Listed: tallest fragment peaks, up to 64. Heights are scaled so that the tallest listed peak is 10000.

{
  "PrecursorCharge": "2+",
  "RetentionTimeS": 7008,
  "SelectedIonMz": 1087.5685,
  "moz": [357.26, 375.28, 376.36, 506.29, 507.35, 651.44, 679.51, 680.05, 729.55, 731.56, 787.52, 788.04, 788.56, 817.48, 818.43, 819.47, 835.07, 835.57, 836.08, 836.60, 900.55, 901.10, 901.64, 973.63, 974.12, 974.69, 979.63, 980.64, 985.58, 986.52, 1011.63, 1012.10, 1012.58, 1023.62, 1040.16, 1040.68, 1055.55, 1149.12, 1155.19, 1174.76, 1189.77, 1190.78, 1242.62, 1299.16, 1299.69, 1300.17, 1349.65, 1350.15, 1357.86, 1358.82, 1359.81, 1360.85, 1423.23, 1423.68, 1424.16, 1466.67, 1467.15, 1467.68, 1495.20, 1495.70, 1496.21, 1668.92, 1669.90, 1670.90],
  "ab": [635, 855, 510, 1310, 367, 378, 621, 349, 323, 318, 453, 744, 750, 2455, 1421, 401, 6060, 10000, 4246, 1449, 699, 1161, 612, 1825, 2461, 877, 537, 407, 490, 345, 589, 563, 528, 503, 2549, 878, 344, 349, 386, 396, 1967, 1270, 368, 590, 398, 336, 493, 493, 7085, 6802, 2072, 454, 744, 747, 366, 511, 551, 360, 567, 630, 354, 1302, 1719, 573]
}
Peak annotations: 357.26 -> b4-H2O; 375.28 -> b4; 376.36 -> y1; 506.29 -> b5; 507.35 -> b5 M+1; 651.44 -> y3; 679.51 -> y10²⁺; 817.48 -> b8; 818.43 -> b8 M+1; 835.07 -> y13²⁺; 900.55 -> y14²⁺; 979.63 -> y6; 980.64 -> y6 M+1; 985.58 -> b10; 986.52 -> b10 M+1; 1189.77 -> y8; 1190.78 -> y8 M+1; 1357.86 -> y10; 1358.82 -> y10 M+1; 1668.92 -> y13
Proposed peptide: (ac)-SSSAMPDVPAPLTNLQFK(tmt)
Est. probability: 90%
Other candidates: none
Modifications: acetylation on the N-terminus and a TMT 6/10/11-plex tag on K18 | Molecular formula: C94[13C]4H157N22[15N]O30S | Calculated monoisotopic mass: 2173.1292 Da | Precursor error: -3.1 ppm | Explained intensity: 44% | Source protein: Aldehyde dehydrogenase 1A1 (ALDH1A1, P48644) | Protein's organism: Bos taurus | Order taken from the database: S1-A4, P6-V8, P9-A10, P11-L12, T13-L15, Q16-F17

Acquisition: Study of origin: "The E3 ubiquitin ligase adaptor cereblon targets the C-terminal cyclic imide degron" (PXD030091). Organisms in this study: Homo sapiens and Bos taurus. S-trap cleanup and on-trap trypsin digestion (47 °C, 1 h); TMT isobaric labelling quenched with Tris; high-pH reversed-phase fractionation quenched with formic acid; LC-MS/MS on Orbitrap Fusion Lumos. Sample conditions: material: eye lens; extract: tryptic peptides, high-pH reversed-phase fraction; fraction: 4. Proteins were cut into peptides with trypsin. Mass spectrometer: Orbitrap Fusion Lumos. Fragmentation method: CID. Fragments were measured at unit resolution, so match them within 0.5 m/z.